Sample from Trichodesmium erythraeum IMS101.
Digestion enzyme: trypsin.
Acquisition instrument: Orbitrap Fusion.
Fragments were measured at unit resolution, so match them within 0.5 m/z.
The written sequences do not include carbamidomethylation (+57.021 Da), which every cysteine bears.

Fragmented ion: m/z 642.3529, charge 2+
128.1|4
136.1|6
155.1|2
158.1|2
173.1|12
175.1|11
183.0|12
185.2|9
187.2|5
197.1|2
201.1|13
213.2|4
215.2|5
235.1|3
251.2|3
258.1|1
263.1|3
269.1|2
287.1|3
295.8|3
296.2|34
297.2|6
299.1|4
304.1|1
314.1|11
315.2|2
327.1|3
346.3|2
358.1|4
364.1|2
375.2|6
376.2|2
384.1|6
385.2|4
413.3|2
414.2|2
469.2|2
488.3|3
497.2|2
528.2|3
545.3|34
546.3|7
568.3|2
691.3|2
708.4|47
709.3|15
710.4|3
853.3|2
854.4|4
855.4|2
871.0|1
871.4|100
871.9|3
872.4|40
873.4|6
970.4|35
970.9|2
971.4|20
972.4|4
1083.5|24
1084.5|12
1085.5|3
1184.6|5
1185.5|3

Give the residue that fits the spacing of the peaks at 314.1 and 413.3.
The match is valine (V): gap 99.2, residue mass 99.1.

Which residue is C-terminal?
Arginine, i.e. R.

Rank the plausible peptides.
1. VTLVYYGIAER (confidence 99%)

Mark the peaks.
136.1 [Y immonium], 158.1 [y1-NH3], 173.1 [a2], 175.1 [y1], 183.0 [b2-H2O], 201.1 [b2], 287.1 [y2-NH3], 296.2 [b3-H2O], 304.1 [y2], 314.1 [b3], 358.1 [y3-NH3], 375.2 [y3], 376.2 [y3 iso1], 413.3 [b4], 488.3 [y4], 528.2 [y5-NH3], 545.3 [y5], 546.3 [y5 iso1], 691.3 [y6-NH3], 708.4 [y6], 709.3 [y6 iso1], 854.4 [y7-NH3], 855.4 [y7-NH3 iso1], 871.4 [y7], 970.4 [y8], 1083.5 [y9], 1084.5 [y9 iso1], 1184.6 [y10], 1185.5 [y10 iso1]

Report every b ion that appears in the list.
b2, b3 and b4.

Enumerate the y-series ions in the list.
y1, y2, y3, y4, y5, y6, y7, y8, y9 and y10.

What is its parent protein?
Carboxysome shell protein CcmK (ccmK, Q10WQ3), residues 29 to 39.